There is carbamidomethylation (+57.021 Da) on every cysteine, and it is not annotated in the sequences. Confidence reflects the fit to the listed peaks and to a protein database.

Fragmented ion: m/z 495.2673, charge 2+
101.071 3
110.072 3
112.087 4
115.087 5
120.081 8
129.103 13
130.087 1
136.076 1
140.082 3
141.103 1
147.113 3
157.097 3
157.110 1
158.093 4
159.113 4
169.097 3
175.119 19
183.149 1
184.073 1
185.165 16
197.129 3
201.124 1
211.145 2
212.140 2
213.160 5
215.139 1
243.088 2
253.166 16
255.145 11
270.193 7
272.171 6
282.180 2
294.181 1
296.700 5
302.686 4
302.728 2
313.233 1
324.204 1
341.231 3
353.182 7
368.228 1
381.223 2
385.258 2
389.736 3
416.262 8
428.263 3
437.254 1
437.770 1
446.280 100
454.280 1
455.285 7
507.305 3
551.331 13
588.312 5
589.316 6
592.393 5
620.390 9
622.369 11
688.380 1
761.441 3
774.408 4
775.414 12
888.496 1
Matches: {"LRAPS[Phospho]LPR": 0.99}
Modified residues: phosphorylation on S5
Intensity explained: 58%
Bond coverage: 5 of 7
Assignments:
101.071 3 ?
110.072 3 ?
112.087 4 Imm-R-17
115.087 5 ?
120.081 8 ?
129.103 13 ?
130.087 1 ?
136.076 1 ?
140.082 3 ?
141.103 1 internal AP-28
147.113 3 ?
157.097 3 ?
157.110 1 y1-18
158.093 4 y1-17
159.113 4 ?
169.097 3 internal AP
175.119 19 y1
183.149 1 internal LP-28
184.073 1 ?
185.165 16 ?
197.129 3 ?
201.124 1 ?
211.145 2 internal LP
212.140 2 ?
213.160 5 ?
215.139 1 ?
243.088 2 ?
253.166 16 b2-17
255.145 11 y2-17
270.193 7 b2
272.171 6 y2
282.180 2 ?
294.181 1 ?
296.700 5 ?
302.686 4 ?
302.728 2 ?
313.233 1 a3
324.204 1 b3-17
341.231 3 b3
353.182 7 ?
368.228 1 y3-17
381.223 2 ?
385.258 2 y3
389.736 3 y7-98^2
416.262 8 ?
428.263 3 ?
437.254 1 ?
437.770 1 ?
446.280 100 p-98^2
454.280 1 y4-98
455.285 7 ?
507.305 3 b5-98
551.331 13 y5-98
588.312 5 ?
589.316 6 ?
592.393 5 ?
620.390 9 b6-98
622.369 11 y6-98
688.380 1 ?
761.441 3 ?
774.408 4 ?
775.414 12 ?
888.496 1 ?

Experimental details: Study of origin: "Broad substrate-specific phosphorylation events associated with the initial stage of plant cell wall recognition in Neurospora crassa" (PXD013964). Origin (species): Neurospora crassa. Sample details: strain: FGSC 2489; genotype: wild type; medium: Vogel's salts, pre-grown on 2% sucrose; treatment: glucomannodextrins; dose: 2 mM; time: 2 minute; extract: IMAC phosphopeptide enrichment. Instrument used: Q Exactive.